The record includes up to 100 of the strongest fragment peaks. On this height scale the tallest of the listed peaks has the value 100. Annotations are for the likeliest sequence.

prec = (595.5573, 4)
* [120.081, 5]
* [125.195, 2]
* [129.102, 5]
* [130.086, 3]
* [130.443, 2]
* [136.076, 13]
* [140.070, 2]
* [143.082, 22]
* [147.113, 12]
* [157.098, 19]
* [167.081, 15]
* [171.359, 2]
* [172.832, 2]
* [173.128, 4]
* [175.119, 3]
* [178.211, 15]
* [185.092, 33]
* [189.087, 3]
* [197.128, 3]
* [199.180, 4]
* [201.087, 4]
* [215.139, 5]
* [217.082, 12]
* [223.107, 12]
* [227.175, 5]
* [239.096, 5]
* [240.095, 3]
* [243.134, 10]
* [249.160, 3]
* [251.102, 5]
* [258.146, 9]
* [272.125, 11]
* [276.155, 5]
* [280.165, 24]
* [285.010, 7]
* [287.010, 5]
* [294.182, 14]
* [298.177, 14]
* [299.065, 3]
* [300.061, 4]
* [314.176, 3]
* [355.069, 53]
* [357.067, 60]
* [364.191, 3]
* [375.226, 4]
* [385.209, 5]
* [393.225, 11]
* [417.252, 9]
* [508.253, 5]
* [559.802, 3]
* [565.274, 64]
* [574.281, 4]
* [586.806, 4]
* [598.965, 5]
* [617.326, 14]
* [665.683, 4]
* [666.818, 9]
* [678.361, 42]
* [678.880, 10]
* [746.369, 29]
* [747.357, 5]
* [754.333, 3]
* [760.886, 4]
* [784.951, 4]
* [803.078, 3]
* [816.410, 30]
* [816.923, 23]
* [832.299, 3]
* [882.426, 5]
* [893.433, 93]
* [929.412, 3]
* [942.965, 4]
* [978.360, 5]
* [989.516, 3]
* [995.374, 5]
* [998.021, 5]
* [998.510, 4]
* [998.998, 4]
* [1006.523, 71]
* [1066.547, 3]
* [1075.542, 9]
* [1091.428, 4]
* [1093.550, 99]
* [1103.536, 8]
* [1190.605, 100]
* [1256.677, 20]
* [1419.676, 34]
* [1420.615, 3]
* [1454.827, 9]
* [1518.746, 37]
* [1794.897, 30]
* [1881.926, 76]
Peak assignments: {"147.113": "y1", "294.182": "y2", "754.333": "y6", "882.426": "y7", "1066.547": "y9", "666.818": "y11(2+)", "1419.676": "y12", "1518.746": "y13", "816.410": "y14(2+)", "1794.897": "y15", "598.965": "y15(3+)", "1881.926": "y16", "998.021": "y17(2+)", "665.683": "y17(3+)", "143.082": "b2", "272.125": "b3", "385.209": "b4", "129.102": "y1-H2O", "130.086": "y1-NH3", "364.191": "internal-LSY", "120.081": "immonium F", "136.076": "immonium Y"}
Plausible peptides:
- AAELLSYLVSHEAIKDDTEFK - very high, 99%
Modified residues: none
Elemental formula: C107H167N25O36
Observed mass: 2378.200 Da
Order taken from the database: H11-E12, A13-I14, D16-E19

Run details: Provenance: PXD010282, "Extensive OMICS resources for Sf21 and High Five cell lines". The study's record names Spodoptera frugiperda and Trichoplusia ni. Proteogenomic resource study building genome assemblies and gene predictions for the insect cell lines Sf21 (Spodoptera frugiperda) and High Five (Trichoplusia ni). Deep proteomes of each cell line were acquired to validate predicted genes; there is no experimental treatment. Recorded for this sample: strain: High Five; material: cells; extract: tryptic peptides, high pH reversed-phase prefractionated; method: MaxQuant Andromeda peak list, HCD FTMS. The protease used was trypsin. Where isotope peaks gave a fragment's charge, it was converted to its singly charged m/z.